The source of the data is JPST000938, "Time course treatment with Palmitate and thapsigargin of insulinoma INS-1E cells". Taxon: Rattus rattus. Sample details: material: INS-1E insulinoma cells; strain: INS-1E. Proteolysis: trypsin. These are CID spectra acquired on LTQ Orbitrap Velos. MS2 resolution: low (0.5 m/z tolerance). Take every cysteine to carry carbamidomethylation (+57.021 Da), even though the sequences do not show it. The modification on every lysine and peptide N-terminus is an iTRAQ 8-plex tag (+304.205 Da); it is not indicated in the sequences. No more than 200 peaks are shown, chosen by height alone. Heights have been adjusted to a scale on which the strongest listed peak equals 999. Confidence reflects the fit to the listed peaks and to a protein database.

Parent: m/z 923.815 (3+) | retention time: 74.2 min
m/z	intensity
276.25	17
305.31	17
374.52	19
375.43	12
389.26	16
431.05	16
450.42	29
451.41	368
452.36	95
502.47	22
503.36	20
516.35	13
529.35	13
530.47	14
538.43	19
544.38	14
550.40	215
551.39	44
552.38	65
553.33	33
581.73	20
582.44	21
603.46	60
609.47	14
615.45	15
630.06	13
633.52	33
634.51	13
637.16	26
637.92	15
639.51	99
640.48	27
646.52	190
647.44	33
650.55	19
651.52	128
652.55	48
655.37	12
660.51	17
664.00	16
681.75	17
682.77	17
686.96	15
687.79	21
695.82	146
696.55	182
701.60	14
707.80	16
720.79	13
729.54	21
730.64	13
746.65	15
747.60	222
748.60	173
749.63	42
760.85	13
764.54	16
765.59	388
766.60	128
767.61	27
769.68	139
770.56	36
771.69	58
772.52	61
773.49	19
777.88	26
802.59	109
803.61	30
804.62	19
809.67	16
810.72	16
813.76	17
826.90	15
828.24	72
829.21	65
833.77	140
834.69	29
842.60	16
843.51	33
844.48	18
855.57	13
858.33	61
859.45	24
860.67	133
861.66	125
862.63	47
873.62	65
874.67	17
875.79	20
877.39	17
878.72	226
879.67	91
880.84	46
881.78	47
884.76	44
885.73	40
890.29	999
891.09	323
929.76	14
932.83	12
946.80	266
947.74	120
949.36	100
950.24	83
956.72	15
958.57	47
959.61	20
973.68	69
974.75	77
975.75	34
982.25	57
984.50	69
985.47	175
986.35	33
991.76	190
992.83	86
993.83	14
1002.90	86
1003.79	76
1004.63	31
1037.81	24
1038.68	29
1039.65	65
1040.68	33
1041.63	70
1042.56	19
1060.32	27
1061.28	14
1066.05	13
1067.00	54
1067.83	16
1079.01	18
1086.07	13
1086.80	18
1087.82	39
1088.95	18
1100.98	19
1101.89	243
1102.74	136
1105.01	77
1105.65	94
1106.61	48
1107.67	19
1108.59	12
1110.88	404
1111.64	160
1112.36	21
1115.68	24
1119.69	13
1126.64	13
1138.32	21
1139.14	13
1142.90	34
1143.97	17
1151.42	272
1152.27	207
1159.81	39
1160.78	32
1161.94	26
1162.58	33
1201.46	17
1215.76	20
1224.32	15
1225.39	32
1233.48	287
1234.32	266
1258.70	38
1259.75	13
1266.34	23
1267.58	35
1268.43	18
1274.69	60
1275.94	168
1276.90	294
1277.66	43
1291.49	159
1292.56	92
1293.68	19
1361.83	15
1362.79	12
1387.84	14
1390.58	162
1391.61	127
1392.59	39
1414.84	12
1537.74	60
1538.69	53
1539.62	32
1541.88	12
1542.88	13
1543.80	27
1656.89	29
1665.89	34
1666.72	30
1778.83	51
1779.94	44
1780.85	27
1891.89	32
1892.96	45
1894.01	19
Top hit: M[Oxidation]EM[Oxidation]DDFGEVFQIILNTVK
Match confidence: 99%
Runners-up: none close
Modifications: oxidation on M1 and oxidation on M3
Theoretical neutral mass: 2768.4226 Da
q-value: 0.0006
Order taken from the database: E2-D4
Peak identities:
m/z 451.41: y1+
m/z 550.40: y2+
m/z 651.52: y3+
m/z 765.59: y4+
m/z 878.72: y5+
m/z 991.76: y6+
m/z 1159.81: y17++
m/z 843.51: b4+
m/z 958.57: b5+
m/z 1105.65: b6+
m/z 1162.58: b7+
m/z 1291.49: b8+
m/z 646.52: b8++
m/z 1390.58: b9+
m/z 695.82: b9++
m/z 1537.74: b10+
m/z 769.68: b10++
m/z 1665.89: b11+
m/z 1778.83: b12+
m/z 890.29: b12++
m/z 1891.89: b13+
m/z 946.80: b13++
m/z 1002.90: b14++
m/z 1110.88: b16++
m/z 633.52: y3-H2O+
m/z 747.60: y4-H2O+
m/z 860.67: y5-H2O+
m/z 973.68: y6-H2O+
m/z 1101.89: b16-H2O++
m/z 551.39: y2+ isotope
m/z 634.51: y3-H2O+ isotope
m/z 652.55: y3+ isotope
m/z 766.60: y4+ isotope
m/z 844.48: b4+ isotope
m/z 879.67: y5+ isotope
m/z 959.61: b5+ isotope
m/z 992.83: y6+ isotope
m/z 1106.61: b6+ isotope
m/z 1292.56: b8+ isotope
m/z 1391.61: b9+ isotope
m/z 1538.69: b10+ isotope
m/z 1666.72: b11+ isotope
m/z 1779.94: b12+ isotope
m/z 1892.96: b13+ isotope